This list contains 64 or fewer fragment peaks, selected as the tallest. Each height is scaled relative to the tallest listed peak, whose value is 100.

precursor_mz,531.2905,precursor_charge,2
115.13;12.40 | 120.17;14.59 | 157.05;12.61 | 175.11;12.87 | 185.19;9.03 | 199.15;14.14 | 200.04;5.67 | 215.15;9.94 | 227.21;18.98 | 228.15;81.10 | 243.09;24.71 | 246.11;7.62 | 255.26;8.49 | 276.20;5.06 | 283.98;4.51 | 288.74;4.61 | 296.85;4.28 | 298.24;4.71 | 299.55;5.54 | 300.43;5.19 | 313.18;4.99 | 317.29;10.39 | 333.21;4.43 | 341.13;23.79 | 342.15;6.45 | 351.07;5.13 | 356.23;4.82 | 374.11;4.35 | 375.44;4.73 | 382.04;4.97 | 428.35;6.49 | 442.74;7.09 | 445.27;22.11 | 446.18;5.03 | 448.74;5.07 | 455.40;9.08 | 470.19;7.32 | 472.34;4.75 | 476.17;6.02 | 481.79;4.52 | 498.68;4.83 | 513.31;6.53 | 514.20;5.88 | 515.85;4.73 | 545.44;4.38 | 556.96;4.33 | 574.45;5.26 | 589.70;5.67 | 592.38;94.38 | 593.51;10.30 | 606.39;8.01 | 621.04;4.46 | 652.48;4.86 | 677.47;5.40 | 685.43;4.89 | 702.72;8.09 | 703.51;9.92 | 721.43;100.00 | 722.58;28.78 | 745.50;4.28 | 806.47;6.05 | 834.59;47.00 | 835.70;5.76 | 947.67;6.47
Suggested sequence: (carb)-ALLEFQAAR
Match confidence: 90%
Elemental formula: C47H76N14O14
Mass error: -0.1 ppm
Intensity explained: 65%
Precursor neutral mass: 1060.566 Da
Residues whose order the peaks leave open: none
Marked peaks: y1 at 175.11; y2 at 246.11; y3 at 317.29; y4 at 445.27; y5 at 592.38; y6 at 721.43; y7 at 834.59; y8 at 947.67; b1 at 115.13; b2 at 228.15; b3 at 341.13; b4 at 470.19; b6 at 745.50; y1-H2O at 157.05; y6-H2O at 703.51; a3 at 313.18; Imm-F at 120.17; y4 13C at 446.18; y5 13C at 593.51; y6 13C at 722.58; y7 13C at 835.70

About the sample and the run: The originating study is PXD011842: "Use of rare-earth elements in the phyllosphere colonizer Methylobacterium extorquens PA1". Taxonomy: Methylorubrum extorquens PA1. Experimental condition: strain: PA1; material: bacterial cells. The sample was digested using trypsin. Setup: Orbitrap Fusion, HCD. Fragments were measured at unit resolution, so match them within 0.5 m/z.